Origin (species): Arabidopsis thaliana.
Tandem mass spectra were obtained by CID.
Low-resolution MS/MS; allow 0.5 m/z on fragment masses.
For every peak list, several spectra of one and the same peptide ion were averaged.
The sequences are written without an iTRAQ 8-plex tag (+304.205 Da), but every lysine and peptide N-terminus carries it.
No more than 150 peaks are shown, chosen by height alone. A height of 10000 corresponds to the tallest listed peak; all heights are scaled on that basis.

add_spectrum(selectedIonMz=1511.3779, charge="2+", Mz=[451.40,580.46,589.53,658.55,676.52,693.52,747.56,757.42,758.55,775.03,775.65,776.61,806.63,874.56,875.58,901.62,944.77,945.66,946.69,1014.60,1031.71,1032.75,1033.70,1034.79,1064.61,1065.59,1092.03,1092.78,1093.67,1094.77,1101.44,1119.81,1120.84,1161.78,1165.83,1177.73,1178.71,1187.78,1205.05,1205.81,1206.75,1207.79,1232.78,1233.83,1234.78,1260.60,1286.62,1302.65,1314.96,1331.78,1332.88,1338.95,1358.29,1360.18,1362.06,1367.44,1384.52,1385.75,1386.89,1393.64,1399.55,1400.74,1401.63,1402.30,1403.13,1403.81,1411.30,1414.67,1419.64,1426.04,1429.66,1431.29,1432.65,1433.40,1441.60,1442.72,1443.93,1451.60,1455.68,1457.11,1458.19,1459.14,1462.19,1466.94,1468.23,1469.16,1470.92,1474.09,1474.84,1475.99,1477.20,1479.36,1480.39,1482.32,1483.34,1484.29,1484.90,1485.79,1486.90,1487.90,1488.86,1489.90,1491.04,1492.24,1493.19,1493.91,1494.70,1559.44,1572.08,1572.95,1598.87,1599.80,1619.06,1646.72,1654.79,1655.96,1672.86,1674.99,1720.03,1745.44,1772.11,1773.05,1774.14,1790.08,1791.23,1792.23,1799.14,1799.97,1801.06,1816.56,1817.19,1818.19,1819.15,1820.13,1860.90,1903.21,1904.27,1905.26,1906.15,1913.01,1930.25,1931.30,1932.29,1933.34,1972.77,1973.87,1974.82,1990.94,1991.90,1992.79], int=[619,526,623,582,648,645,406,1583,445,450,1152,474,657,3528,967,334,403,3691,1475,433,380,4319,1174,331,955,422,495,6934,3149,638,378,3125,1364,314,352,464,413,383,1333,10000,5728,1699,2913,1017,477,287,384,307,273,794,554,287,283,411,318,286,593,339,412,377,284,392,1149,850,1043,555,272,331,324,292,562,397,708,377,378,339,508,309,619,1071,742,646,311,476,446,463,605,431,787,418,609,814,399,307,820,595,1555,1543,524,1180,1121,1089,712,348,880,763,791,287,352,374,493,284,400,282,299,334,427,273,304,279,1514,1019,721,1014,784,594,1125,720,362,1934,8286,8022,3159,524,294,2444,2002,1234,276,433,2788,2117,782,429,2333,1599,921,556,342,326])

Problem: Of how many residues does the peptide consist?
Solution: Its length is 22 residues.

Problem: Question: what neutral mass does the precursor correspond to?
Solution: 3020.741 Da [(m/z − 1.00728) × 2].

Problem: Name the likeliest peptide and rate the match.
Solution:
1. FHSVVAFLPTVSTVLSPEIIEK	very high, 99%

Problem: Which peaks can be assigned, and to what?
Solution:
- 451.40: y1
- 580.46: y2
- 589.53: b2
- 658.55: b3-H2O
- 693.52: y3
- 747.56: a4
- 757.42: b4-H2O
- 775.65: b4
- 776.61: b4 M+1
- 806.63: y4
- 874.56: b5
- 875.58: b5 M+1
- 945.66: b6
- 946.69: b6 M+1
- 1032.75: y6
- 1033.70: y6 M+1
- 1092.78: b7
- 1093.67: b7 M+1
- 1119.81: y7
- 1120.84: y7 M+1
- 1177.73: a8
- 1187.78: b8-H2O
- 1205.81: b8
- 1206.75: b8 M+1
- 1232.78: y8
- 1233.83: y8 M+1
- 1314.96: y9-NH3
- 1403.81: b10
- 1484.90: b11-H2O
- 1485.79: b11-H2O M+1
- 1572.08: b12-H2O
- 1619.06: y12
- 1720.03: y13
- 1772.11: b14-H2O
- 1773.05: b14-H2O M+1
- 1790.08: b14
- 1791.23: b14 M+1
- 1799.14: y14-H2O
- 1799.97: y14-H2O M+1
- 1817.19: y14
- 1818.19: y14 M+1
- 1903.21: b15
- 1904.27: b15 M+1
- 1930.25: y15
- 1931.30: y15 M+1